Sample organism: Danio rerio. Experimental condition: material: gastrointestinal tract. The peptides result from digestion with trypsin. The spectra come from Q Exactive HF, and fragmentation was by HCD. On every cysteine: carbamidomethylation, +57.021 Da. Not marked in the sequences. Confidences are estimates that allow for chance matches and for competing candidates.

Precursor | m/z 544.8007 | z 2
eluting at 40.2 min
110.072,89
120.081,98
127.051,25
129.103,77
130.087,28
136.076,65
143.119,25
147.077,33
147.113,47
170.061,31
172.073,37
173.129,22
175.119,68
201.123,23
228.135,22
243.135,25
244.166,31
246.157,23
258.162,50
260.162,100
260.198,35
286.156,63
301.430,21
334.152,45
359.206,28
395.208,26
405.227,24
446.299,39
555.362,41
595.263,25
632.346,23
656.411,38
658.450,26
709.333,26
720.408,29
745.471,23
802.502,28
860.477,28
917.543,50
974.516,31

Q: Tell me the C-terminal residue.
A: Lysine (K)

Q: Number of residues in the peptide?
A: The peptide is 11 residues long.

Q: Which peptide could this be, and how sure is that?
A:
1) GNDGSLVSVLK (99%)

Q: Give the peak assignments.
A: 129.103: y1-18, 130.087: y1-17, 147.113: y1, 172.073: b2, 260.198: y2, 446.299: y4, 658.450: y6, 802.502: y8, 917.543: y9

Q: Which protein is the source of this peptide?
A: Vacuolar ATPase assembly integral membrane protein vma21 (vma21, B8JLV7), residues 21 to 31.

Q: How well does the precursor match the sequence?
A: That is an error of -0.5 ppm, since the calculated m/z is 544.8009.

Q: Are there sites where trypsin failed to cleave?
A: No site was missed.

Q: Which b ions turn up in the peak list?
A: b2.